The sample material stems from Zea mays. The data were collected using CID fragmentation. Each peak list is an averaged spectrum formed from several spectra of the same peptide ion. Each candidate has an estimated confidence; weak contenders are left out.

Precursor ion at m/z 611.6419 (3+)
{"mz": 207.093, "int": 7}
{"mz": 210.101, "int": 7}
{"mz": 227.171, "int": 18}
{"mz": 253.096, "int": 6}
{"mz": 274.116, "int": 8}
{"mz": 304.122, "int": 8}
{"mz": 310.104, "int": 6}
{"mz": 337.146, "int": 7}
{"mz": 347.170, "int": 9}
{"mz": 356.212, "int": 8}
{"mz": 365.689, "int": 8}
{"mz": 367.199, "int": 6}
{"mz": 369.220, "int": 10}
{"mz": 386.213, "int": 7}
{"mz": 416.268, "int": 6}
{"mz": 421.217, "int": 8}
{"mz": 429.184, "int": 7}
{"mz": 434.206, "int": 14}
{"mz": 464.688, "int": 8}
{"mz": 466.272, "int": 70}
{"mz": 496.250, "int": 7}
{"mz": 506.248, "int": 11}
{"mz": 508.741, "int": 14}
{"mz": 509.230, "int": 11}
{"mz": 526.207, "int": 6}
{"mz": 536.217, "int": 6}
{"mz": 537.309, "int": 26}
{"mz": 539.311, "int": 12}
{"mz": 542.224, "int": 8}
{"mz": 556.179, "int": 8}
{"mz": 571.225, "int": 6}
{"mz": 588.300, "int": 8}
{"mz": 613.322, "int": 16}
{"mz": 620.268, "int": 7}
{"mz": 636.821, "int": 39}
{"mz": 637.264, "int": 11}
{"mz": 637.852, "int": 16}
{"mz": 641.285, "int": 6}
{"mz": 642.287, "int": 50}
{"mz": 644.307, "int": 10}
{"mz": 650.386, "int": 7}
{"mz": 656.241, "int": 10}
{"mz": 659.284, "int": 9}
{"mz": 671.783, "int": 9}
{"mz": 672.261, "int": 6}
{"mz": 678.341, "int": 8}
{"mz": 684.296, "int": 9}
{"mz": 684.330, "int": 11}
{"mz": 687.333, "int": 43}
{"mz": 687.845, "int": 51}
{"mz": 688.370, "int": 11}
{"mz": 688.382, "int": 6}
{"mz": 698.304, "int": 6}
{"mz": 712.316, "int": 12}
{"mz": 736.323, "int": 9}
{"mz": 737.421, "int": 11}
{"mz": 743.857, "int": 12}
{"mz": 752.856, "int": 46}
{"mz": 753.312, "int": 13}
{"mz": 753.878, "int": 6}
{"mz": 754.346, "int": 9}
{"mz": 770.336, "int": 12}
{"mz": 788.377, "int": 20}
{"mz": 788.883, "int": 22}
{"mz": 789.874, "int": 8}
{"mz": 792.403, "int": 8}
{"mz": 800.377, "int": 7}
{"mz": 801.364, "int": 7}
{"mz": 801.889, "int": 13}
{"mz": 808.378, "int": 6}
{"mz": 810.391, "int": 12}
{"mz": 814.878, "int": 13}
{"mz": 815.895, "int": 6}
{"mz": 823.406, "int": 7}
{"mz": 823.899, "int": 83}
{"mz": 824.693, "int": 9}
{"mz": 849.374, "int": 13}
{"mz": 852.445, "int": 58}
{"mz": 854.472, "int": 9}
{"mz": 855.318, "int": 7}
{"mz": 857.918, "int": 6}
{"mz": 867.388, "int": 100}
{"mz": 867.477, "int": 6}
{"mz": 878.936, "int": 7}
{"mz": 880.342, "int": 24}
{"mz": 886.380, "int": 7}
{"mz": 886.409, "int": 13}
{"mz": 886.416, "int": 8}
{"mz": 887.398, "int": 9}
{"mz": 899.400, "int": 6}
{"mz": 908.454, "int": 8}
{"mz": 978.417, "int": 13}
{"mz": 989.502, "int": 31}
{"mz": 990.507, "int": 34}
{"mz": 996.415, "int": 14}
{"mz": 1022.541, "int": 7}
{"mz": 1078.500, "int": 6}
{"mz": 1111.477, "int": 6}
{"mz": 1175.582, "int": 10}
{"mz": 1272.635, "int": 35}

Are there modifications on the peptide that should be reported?
No, none.

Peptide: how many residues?
It contains 17 residues.

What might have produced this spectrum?
SVAAMTPWHDSLAPPPR (confidence 99%)

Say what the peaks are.
274.12 int(AAM); 369.22 y3; 466.27 y4; 536.22 int(PWHD); 537.31 y5; 588.30 y10++; 636.82 y11++; 650.39 y6; 678.34 y12-H2O++; 736.32 int(PWHDSL); 737.42 y7; 743.86 y13-H2O++; 752.86 y13++; 788.38 y14++; 788.88 y14++ isotope; 823.90 y15++; 852.45 y8; 989.50 y9; 990.51 y9 isotope; 1175.58 y10; 1272.64 y11

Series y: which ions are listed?
y3, y4, y5, y6, y7, y8, y9, y10, y11, y13, y14 and y15.

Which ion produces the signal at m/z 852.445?
At m/z 852.445: y8, corresponding to the last 8 residues (DSLAPPPR), charge 1+.